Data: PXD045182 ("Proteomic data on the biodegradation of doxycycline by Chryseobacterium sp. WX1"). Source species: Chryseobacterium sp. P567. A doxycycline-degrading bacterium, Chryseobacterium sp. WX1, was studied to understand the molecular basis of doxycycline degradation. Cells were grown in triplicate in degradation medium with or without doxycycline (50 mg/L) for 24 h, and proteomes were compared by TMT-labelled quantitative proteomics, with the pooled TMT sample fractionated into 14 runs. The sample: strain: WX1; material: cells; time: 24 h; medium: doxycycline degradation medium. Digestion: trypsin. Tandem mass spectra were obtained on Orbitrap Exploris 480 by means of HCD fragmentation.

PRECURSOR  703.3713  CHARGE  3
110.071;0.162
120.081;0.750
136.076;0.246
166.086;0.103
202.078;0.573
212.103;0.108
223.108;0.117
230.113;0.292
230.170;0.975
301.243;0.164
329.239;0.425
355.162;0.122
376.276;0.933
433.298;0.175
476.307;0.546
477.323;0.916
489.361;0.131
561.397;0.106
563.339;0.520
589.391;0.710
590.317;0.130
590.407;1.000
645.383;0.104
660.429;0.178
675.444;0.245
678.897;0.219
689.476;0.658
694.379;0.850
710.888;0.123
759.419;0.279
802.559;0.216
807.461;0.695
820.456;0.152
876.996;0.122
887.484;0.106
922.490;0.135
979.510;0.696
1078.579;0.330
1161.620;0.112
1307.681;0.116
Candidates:
  (+229.16)-SLASGNIQGLINTQGAMGF, probability 60%
Peak identities:
mz,ion
166.09,y1
223.11,y2
645.38,b5
759.42,b6
120.08,imm(F)
230.17,intact tag